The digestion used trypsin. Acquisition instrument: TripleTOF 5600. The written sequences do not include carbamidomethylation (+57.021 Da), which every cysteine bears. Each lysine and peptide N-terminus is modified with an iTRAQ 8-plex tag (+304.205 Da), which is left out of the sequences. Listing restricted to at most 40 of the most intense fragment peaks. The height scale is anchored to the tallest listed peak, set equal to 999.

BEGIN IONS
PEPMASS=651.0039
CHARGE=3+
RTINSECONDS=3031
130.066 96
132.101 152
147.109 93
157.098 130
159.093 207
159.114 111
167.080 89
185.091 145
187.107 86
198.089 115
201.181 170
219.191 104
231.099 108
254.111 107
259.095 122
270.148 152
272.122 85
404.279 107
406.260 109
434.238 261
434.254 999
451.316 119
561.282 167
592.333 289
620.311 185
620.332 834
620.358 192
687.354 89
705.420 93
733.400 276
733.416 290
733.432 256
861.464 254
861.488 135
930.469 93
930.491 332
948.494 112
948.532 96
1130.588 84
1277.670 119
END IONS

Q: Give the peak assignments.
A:
- 434.254: b1
- 620.332: b2
- 930.491: b5-H2O
- 733.416: b3
- 592.333: a2
- 159.093: immonium W
- 561.282: y6
- 132.101: y1
- 185.091: internal PS
- 861.488: b4
- 157.098: internal PS-CO
- 1277.670: b8
- 948.494: b5
- 406.260: a1
- 254.111: internal PSS-H2O
- 705.420: a3
- 167.080: internal PS-H2O
- 187.107: internal SV
- 272.122: internal PSS

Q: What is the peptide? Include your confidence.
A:
#1 EWLQSVTELPSSSAL [99%]

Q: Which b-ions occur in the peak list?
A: b1, b2, b3, b4, b5 and b8.

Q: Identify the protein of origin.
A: Survival protein SurE-like phosphatase/nucleotidase domain-containing protein (Ahy_A05g024975, A0A445D7M5), residues 339 to 353 (shared; other genes: 1).

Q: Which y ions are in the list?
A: y1 and y6.